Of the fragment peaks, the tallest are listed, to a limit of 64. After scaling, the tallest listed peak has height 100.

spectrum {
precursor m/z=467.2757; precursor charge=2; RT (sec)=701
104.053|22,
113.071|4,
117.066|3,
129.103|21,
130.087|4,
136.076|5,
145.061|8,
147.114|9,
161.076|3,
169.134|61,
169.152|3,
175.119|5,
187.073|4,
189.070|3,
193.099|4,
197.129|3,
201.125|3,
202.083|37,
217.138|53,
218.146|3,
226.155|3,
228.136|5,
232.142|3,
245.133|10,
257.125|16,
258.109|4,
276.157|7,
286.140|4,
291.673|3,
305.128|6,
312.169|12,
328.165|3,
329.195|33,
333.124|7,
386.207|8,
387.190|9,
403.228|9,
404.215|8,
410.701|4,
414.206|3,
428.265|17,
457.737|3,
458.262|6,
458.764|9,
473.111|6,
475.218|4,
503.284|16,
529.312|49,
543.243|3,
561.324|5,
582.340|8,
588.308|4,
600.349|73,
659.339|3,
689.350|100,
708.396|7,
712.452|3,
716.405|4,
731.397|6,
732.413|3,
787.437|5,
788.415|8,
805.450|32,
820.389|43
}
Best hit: KPFTEIAK
Probability correct: 90%
PTMs: none | Order not fixed by the main ion series: T4-I6
Interpreted peaks:
| m/z | ion |
|---|---|
| 129.10 | y1-H2O |
| 130.09 | y1-NH3 |
| 147.11 | y1 |
| 201.13 | y2-NH3 |
| 226.16 | b2 |
| 403.23 | y7²⁺ |
| 458.76 | prec-NH3²⁺ |
| 561.32 | y5 |
| 708.40 | y6 |
| 716.41 | b6 |
| 787.44 | b7 |
| 788.42 | y7-NH3 |
| 805.45 | y7 |

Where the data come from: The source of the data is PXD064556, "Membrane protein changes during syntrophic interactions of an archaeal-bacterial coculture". Species in the dataset: Nitratidesulfovibrio vulgaris str. Hildenborough and Methanococcus maripaludis S2. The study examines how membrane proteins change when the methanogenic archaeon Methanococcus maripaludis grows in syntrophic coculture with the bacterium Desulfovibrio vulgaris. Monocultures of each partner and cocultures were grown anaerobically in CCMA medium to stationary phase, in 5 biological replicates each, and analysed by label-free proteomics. Conditions of this sample: material: whole cells; medium: CCMA medium, anaerobic, 37 °C; time: stationary phase. The protease used was trypsin. The instrument was Orbitrap Exploris 480, and the fragmentation method was HCD.